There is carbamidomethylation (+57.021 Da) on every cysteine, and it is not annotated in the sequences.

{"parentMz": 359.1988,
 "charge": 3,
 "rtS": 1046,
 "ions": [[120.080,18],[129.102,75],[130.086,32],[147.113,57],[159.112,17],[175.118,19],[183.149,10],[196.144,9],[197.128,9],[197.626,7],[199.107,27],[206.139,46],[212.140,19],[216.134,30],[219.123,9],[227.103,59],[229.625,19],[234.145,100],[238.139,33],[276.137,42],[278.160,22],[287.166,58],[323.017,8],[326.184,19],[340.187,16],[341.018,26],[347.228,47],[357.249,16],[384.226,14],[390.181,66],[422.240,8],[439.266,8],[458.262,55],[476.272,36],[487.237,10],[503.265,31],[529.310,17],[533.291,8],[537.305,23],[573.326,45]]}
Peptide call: M[Oxidation]KNLPEISK 99%
Formula: C46H82N12O15S; Precursor mass error: +0.2 ppm; Matched intensity: 72%; Backbone bonds with an ion: 7 of 8; Order not fixed by the main ion series: M1-K2
Identified fragments: y2 234.145 | y1-H2O 129.102 | b3 390.181 | PE internal 227.103 | y5++ 287.166 | y1 147.113 | y4-H2O 458.262 | y3 347.228 | y5 573.326 | b2 276.137 | y4 476.272 | y1-NH3 130.086 | b4 503.265 | y2-H2O 216.134 | PE-CO internal 199.107 | y5-H2O++ 278.160 | b2-CH4SO 212.140 | b3-CH4SO 326.184 | LPE internal 340.187 | b4-CH4SO 439.266

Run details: Biological source: Canis lupus familiaris. Sample conditions: strain: MDCK; material: small extracellular vesicles (100,000 g pellet) from conditioned medium; medium: culture medium without fetal bovine serum. Digested with trypsin. Mass spectrometer: Q Exactive.